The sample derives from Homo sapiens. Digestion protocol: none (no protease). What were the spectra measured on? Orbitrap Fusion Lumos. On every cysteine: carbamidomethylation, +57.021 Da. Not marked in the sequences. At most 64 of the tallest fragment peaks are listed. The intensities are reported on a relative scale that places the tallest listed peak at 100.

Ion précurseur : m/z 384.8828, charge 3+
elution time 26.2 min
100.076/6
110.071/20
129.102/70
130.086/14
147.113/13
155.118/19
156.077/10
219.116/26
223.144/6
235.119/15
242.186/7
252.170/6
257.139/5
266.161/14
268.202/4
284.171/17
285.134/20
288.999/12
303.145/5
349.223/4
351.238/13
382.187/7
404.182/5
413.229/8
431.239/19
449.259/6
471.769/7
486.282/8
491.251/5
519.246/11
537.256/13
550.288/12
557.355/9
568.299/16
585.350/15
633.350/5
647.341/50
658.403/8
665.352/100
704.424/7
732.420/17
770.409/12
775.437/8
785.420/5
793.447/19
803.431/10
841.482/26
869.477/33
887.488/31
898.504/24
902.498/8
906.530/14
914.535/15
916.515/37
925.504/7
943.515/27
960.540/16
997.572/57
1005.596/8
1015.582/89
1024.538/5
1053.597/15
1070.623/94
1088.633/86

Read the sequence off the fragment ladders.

A neutral mass of 1151.627 Da follows from the precursor at m/z 384.8828 with charge 3+.

y series, reading in from the C-terminus, initial value water plus a proton (19.018):
y1 147.113: +128.095 = K
y2 284.171: +137.058 = H
y3 431.239: +147.068 = F
y4 568.299: +137.060 = H
y5 665.352: +97.053 = P
y6 793.447: +128.095 = K
y7 906.530: +113.083 = L/I
y8 1005.596: +99.066 = V
Between the last y ion and the whole peptide (MH+): 147.04 = M(+15.99)

Match = M[Oxidation]VLKPHFHK, mass (calc.) = 1151.627 Da. Telling L from I takes more than these masses.

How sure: 0.99
Matched peaks:
y1: 147.113
y2: 284.171
y3: 431.239
y4: 568.299
y5: 665.352
y6: 793.447
y7: 906.530
y8: 1005.596
b7: 869.477
y1-18: 129.102
y1-17: 130.086
y2-18: 266.161
y3-18: 413.229
y4-18: 550.288
b6-64: 658.403
a2: 219.116
int. PHF: 382.187
int. PHFH: 519.246
imm. H: 110.071